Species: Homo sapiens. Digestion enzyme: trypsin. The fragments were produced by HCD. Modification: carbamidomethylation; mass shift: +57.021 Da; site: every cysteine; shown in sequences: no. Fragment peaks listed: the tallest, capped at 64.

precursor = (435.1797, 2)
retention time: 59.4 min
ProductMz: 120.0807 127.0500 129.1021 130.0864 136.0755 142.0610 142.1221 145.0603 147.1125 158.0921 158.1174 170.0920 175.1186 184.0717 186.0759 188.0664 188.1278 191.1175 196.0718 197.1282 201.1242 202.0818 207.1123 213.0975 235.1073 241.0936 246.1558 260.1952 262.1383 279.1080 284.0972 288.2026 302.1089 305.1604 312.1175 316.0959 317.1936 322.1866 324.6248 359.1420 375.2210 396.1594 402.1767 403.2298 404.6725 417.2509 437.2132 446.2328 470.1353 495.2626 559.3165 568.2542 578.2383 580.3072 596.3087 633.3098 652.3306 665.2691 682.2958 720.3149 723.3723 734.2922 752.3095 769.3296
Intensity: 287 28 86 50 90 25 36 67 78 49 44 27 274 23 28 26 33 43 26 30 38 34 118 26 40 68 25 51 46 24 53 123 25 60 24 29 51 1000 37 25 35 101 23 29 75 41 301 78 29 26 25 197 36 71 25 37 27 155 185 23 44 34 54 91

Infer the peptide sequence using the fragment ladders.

Neutral precursor mass: 868.345 Da, from m/z 435.1797 at charge 2+.

y ions read from the C-terminal end; the starting point is water plus a proton (19.018):
y1 175.1186: +156.1008 = R
y2 322.1866: +147.0680 = F
y3 437.2132: +115.0266 = D
y4 568.2542: +131.0410 = M
y5 682.2958: +114.0416 = N
y6 769.3296: +87.0338 = S
Step from the final y ion to the whole peptide (MH+): 100.02 = G with the terminal +43.01

The b ions, taken from the N-terminus, build up from a proton (1.007):
b(n) 188.0664: +187.0591 = a gap, not read here
b(n) 302.1089: +114.0425 = N

The spectrum is assigned to [+43.0058]-GSNMDFR, calculated mass 868.350 Da.

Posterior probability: 0.99
Matched peaks:
m/z 322.1866: y2+
m/z 437.2132: y3+
m/z 120.0807: imm(F)
m/z 175.1186: y1+
m/z 568.2542: y4+
m/z 682.2958: y5+
m/z 665.2691: y5-NH3+
m/z 769.3296: y6+
m/z 305.1604: y2-NH3+
m/z 284.0972: b3-H2O+
m/z 158.0921: y1-NH3+
m/z 202.0818: int(SN)
m/z 188.0664: b2+
m/z 302.1089: b3+
m/z 184.0717: int(SN-H2O)